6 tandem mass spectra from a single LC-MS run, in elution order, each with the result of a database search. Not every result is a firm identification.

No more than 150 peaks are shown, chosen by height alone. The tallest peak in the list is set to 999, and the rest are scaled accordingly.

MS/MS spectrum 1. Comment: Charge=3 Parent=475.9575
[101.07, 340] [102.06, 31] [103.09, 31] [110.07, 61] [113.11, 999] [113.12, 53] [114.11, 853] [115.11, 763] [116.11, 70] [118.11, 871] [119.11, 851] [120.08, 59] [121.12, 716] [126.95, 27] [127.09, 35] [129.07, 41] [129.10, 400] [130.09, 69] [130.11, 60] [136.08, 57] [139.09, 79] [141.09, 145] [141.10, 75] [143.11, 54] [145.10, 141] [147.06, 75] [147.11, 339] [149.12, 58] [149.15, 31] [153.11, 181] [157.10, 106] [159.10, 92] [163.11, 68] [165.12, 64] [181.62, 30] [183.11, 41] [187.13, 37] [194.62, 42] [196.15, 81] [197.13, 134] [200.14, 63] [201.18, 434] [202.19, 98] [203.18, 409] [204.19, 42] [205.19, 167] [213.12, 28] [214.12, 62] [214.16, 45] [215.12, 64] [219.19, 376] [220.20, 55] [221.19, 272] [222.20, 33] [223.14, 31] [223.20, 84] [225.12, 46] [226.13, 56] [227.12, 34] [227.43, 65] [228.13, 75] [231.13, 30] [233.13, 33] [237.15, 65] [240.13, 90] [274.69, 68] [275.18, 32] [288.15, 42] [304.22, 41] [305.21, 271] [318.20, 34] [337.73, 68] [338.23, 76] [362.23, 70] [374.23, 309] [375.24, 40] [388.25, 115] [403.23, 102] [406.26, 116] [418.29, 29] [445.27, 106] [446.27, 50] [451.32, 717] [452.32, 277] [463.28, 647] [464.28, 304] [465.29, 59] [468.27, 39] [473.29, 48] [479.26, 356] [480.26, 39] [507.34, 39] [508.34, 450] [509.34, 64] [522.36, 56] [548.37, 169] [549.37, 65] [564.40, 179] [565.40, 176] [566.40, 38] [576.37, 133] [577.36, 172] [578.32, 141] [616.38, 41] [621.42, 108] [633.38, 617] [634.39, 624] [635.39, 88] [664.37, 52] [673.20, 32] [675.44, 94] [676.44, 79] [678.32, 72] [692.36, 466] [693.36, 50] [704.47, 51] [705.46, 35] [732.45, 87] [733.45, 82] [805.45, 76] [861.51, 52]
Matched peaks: reporter ion at 113.11, reporter ion at 113.12, reporter ion at 114.11, reporter ion at 115.11, reporter ion at 116.11, reporter ion at 118.11, reporter ion at 119.11, reporter ion at 121.12, y1 at 451.32, y1 isotope at 452.32, b1 at 479.26, b1 isotope at 480.26, y2 at 508.34, y2 isotope at 509.34, b2 at 578.32, y3 at 621.42, a3 at 664.37, b3 at 692.36, b4 at 805.45
Matches:
* [+304.2054]-C[+71.0371]VNLIGK[+304.2054] [0.90]

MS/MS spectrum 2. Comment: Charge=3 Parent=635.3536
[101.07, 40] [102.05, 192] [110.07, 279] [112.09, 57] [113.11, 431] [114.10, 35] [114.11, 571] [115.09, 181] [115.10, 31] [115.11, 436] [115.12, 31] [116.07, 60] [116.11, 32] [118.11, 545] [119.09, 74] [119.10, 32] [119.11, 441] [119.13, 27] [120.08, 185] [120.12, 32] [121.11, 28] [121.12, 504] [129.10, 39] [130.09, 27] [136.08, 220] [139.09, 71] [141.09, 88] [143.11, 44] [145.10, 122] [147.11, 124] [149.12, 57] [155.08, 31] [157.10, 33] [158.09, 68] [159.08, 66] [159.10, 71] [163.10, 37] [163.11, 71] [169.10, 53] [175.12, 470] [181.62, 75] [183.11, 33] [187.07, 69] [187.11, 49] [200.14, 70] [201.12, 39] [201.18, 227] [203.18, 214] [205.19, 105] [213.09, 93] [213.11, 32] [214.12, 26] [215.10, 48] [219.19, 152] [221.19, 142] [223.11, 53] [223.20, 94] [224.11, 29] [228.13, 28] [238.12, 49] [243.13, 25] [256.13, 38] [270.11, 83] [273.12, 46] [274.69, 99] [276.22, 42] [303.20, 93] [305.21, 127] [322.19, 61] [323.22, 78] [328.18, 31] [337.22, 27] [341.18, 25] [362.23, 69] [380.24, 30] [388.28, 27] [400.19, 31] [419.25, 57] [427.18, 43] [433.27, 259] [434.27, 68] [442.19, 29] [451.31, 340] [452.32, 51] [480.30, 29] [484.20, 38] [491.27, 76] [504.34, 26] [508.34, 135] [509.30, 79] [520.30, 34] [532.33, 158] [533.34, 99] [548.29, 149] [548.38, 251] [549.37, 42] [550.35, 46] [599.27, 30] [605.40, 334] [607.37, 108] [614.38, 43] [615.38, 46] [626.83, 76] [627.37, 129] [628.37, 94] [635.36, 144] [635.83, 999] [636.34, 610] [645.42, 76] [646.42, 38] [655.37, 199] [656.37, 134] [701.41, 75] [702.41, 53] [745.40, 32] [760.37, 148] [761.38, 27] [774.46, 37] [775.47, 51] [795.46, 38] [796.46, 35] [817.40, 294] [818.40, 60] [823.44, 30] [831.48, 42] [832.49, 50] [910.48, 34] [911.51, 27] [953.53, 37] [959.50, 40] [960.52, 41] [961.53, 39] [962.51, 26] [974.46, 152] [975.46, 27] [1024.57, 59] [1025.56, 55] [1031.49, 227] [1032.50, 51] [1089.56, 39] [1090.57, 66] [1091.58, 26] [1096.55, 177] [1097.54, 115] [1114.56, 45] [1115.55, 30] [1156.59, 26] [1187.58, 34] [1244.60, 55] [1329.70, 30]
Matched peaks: imm Q at 101.07, imm E at 102.05, reporter ion at 113.11, reporter ion at 114.11, reporter ion at 115.11, reporter ion at 115.12, reporter ion at 116.11, reporter ion at 118.11, reporter ion at 119.10, reporter ion at 119.11, reporter ion at 120.12, reporter ion at 121.11, reporter ion at 121.12, imm Y at 136.08, intact tag at 305.21, b1 at 433.27, b1 isotope at 434.27, y1 at 451.31, y1 isotope at 452.32, a2 at 504.34, b2 at 532.33, b2 isotope at 533.34, y2 at 614.38, y2 isotope at 615.38, b3 at 645.42, y3 at 701.41, b4 at 774.46, b4 isotope at 775.47, b5 at 831.48, b6 at 960.52, b6 isotope at 961.53, b7 at 1089.56, b7 isotope at 1090.57
Matches:
* [+304.2054]-QVLEGEEISYK[+304.2054] picked at isotope +1 [0.90]

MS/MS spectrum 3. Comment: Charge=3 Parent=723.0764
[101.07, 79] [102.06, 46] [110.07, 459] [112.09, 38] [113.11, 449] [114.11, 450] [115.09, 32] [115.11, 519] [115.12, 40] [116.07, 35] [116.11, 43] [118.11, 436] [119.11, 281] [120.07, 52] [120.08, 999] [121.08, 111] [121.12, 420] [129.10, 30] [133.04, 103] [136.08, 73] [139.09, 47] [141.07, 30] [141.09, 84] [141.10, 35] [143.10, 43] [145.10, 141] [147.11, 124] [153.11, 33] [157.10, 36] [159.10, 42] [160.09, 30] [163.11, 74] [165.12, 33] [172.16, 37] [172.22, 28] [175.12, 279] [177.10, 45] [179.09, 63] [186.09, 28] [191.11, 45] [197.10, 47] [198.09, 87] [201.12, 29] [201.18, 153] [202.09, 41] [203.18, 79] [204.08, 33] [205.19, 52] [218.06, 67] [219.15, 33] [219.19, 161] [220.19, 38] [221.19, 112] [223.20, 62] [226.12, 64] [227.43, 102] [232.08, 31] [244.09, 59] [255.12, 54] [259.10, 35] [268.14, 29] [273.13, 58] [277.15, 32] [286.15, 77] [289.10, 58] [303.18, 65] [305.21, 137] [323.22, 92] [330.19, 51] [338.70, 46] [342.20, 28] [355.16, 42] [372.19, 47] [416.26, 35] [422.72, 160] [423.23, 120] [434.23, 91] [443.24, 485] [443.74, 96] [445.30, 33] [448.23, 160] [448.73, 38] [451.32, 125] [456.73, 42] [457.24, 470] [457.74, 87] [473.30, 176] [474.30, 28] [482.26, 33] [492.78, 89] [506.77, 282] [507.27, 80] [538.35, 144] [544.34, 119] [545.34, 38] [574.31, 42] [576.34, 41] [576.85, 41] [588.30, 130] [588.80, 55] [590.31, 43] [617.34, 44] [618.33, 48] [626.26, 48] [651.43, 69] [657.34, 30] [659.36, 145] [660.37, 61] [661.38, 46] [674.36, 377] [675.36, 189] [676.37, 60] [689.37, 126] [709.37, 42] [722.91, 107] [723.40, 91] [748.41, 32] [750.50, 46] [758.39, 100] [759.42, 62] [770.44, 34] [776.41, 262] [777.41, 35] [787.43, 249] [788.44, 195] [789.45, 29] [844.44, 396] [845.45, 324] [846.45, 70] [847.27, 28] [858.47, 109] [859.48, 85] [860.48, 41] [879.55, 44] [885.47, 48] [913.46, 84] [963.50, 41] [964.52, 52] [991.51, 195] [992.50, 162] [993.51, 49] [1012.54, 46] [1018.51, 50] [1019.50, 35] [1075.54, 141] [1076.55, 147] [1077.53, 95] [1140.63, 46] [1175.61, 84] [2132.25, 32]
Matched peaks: imm E at 102.06, imm H at 110.07, reporter ion at 113.11, reporter ion at 114.11, reporter ion at 115.11, reporter ion at 115.12, reporter ion at 116.11, reporter ion at 118.11, reporter ion at 119.11, reporter ion at 121.12, imm Y at 136.08, b6-H2O++ at 448.23, b6-H2O++ isotope at 448.73, y1 at 451.32, b6++ at 457.24, b6++ isotope at 457.74, b7++ at 506.77, b7++ isotope at 507.27, y2 at 538.35, b8++ at 588.30, b8++ isotope at 588.80, b3 at 590.31, y3 at 651.43, a4 at 661.38, b4 at 689.37, b10++ at 709.37, a5 at 748.41, y4 at 750.50, b5-H2O at 758.39, b5 at 776.41, b5 isotope at 777.41, y11++ at 789.45, y5 at 879.55, a6 at 885.47, b6 at 913.46, b7 at 1012.54, b8 at 1175.61
Matches:
* [+304.2054]-Q[-17.0265]SSVSHVYLEVISK[+304.2054] [0.70]

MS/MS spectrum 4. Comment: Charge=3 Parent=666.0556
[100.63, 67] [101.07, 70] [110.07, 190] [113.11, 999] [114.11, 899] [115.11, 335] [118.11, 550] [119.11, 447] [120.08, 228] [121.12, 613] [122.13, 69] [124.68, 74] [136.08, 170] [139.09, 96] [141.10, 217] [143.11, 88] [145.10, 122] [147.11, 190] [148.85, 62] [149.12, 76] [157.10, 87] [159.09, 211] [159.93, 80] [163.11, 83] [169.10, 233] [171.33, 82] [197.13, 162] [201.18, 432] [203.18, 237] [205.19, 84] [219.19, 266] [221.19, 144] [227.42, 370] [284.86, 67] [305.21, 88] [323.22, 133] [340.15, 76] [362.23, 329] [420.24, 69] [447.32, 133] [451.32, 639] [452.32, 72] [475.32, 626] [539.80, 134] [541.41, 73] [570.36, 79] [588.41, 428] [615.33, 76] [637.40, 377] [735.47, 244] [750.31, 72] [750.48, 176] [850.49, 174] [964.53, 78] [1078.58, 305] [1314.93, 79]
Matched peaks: reporter ion at 113.11, reporter ion at 114.11, reporter ion at 115.11, reporter ion at 118.11, reporter ion at 119.11, reporter ion at 121.12, reporter ion isotope at 122.13, internal-PA-CO at 141.10, imm W at 159.09, internal-PA at 169.10, intact tag at 305.21, b1 at 362.23, a2 at 447.32, y1 at 451.32, y1 isotope at 452.32, b2 at 475.32, b3 at 588.41, y2 at 637.40, b4 at 735.47, y3 at 750.48, b5 at 850.49, b7 at 1078.58
Matches:
* [+304.2054]-GIIFN[+0.9840]NNPALWK[+304.2054] [0.95]

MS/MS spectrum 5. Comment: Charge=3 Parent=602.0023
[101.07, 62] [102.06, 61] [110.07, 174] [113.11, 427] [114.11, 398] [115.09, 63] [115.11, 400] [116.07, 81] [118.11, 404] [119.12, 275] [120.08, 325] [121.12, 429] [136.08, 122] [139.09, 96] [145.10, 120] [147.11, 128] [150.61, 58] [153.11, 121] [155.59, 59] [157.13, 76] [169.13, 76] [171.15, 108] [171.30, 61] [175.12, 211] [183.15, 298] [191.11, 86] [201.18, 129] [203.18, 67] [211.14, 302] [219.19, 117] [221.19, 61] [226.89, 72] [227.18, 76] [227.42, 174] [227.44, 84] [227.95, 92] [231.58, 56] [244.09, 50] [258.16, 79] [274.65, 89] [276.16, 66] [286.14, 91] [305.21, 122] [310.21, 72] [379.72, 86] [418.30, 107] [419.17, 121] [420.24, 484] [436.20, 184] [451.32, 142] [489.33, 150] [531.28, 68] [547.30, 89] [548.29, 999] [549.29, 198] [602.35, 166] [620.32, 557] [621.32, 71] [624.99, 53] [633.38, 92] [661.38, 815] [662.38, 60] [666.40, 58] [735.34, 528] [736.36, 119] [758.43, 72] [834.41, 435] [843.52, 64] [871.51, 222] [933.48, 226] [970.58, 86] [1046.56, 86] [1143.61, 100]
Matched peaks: imm Q at 101.07, reporter ion at 113.11, reporter ion at 114.11, reporter ion at 115.11, reporter ion at 118.11, reporter ion at 119.12, reporter ion at 121.12, y1 at 175.12, internal-LP-CO at 183.15, internal-LP at 211.14, y2-H2O at 258.16, y2 at 276.16, internal-VDA at 286.14, internal-PLV at 310.21, y3-NH3 at 419.17, b1 at 420.24, y3 at 436.20, b2-NH3 at 531.28, b2 at 548.29, y4 at 549.29, y5 at 620.32, a3 at 633.38, b3 at 661.38, b3 isotope at 662.38, y6 at 735.34, b4 at 758.43, y7 at 834.41, a5 at 843.52, b5 at 871.51, y8 at 933.48, b6 at 970.58, y9 at 1046.56, y10 at 1143.61
Matches:
* [+304.2054]-N[+0.9840]QLPLVVDAIC[+57.0215]TR [0.99]

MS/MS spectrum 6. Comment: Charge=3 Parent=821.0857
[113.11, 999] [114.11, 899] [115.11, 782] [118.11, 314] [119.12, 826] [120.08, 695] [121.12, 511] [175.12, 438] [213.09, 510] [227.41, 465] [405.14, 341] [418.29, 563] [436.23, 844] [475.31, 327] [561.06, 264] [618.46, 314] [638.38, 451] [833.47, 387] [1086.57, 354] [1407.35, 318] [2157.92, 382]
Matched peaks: reporter ion at 113.11, reporter ion at 114.11, reporter ion at 115.11, reporter ion at 118.11, reporter ion at 119.12, reporter ion at 121.12, y1 at 175.12, internal-DP at 213.09, b1 at 418.29, y3 at 436.23, b2 at 475.31, b3 at 638.38, y7 at 833.47, b7 at 1086.57
Matches:
* [+304.2054]-LGYFSVDPDSNQGQLVFNR picked at isotope +1 [0.90]

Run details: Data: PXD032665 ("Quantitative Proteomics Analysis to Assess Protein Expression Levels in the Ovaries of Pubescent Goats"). Sampled organism(s): Capra hircus. Conditions of this sample: strain: Anhui white goat; material: ovary; itraq mix: prepubertal and pubertal ovaries. Protein cleavage by trypsin. Spectrometer: Q Exactive HF.